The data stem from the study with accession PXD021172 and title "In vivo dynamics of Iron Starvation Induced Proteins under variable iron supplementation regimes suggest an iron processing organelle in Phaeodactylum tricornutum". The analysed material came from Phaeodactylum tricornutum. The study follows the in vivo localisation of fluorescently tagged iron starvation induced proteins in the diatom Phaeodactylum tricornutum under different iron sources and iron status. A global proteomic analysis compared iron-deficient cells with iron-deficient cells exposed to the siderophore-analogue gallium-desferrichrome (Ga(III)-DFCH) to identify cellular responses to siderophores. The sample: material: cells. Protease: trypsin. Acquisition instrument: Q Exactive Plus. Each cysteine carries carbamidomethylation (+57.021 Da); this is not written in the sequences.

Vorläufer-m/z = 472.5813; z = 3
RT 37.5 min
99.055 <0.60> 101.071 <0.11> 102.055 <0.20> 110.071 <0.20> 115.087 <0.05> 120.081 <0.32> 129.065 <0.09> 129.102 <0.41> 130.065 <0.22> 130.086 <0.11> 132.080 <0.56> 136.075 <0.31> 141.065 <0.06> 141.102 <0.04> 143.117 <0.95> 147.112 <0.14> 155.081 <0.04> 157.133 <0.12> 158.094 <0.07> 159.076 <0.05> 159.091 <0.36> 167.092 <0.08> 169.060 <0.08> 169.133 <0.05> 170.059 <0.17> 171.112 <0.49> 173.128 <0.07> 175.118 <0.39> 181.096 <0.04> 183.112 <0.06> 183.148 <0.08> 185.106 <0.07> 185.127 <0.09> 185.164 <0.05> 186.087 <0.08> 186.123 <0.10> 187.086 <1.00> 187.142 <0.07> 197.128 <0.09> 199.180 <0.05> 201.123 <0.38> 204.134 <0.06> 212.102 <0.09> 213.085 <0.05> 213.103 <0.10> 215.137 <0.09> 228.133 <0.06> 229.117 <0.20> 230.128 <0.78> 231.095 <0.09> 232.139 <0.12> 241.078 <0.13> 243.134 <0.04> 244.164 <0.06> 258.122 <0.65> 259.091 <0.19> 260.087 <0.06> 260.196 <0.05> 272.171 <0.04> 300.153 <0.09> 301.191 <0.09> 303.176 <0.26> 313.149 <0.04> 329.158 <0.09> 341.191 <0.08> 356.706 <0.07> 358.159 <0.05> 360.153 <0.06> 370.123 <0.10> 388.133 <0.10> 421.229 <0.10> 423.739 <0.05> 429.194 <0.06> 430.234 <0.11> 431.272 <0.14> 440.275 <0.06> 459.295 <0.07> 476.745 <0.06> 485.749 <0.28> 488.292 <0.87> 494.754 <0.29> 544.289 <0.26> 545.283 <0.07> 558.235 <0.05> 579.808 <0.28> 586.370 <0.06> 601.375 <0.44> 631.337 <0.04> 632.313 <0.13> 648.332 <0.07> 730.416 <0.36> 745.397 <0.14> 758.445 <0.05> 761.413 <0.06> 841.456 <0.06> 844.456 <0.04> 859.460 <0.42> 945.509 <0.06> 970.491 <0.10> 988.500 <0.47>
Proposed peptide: AWAVEEEIGKAGR, very high, 99%
Theoretical neutral mass: 1414.7205 Da; Backbone bonds with an ion: 11 of 12
Ion assignments: {"175.118": "y1", "232.139": "y2", "303.176": "y3", "431.272": "y4", "488.292": "y5", "601.375": "y6", "301.191": "y6++", "730.416": "y7", "859.460": "y8", "430.234": "y8++", "988.500": "y9", "494.754": "y9++", "544.289": "y10++", "579.808": "y11++", "258.122": "b2", "329.158": "b3", "158.094": "y1-NH3", "356.706": "y7-H2O++", "841.456": "y8-H2O", "421.229": "y8-H2O++", "970.491": "y9-H2O", "485.749": "y9-H2O++", "230.128": "a2", "300.153": "int AVE", "358.159": "int VEE", "370.123": "int EEE-H2O", "388.133": "int EEE", "429.194": "int AVEE", "102.055": "immonium E", "159.091": "immonium W"}